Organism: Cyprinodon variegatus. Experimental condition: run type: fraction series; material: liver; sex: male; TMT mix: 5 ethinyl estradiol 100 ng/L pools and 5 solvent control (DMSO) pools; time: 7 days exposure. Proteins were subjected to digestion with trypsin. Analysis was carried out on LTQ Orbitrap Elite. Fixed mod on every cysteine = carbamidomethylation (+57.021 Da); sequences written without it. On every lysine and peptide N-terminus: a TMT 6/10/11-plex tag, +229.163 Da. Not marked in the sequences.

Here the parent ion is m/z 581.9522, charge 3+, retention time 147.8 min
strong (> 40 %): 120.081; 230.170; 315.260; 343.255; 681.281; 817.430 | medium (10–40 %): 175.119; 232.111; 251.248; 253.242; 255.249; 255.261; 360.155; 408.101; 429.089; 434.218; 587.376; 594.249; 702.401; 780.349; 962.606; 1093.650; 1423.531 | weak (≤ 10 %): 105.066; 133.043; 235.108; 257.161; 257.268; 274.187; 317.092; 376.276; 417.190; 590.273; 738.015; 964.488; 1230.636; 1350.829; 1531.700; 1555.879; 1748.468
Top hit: IPFDDFVSCCVR 99%
Chemical formula: C74[13C]4H119N18[15N]O22S2
Theoretical neutral mass: 1742.8323 Da
Explained intensity: 66%
Bonds covered: 10 of 11
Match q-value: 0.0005
Observed mass: 1742.835 Da
Labelled peaks: y1 = 175.119; y2 = 274.187; y3 = 434.218; y4 = 594.249; y5 = 681.281; y6 = 780.349; b1 = 343.255; b3 = 587.376; b4 = 702.401; b5 = 817.430; y2-NH3 = 257.161; y3-NH3 = 417.190; a1 = 315.260; int. PFD = 360.155; int. SCC = 408.101; F immonium = 120.081; C(cam) immonium = 133.043; tag ion = 230.170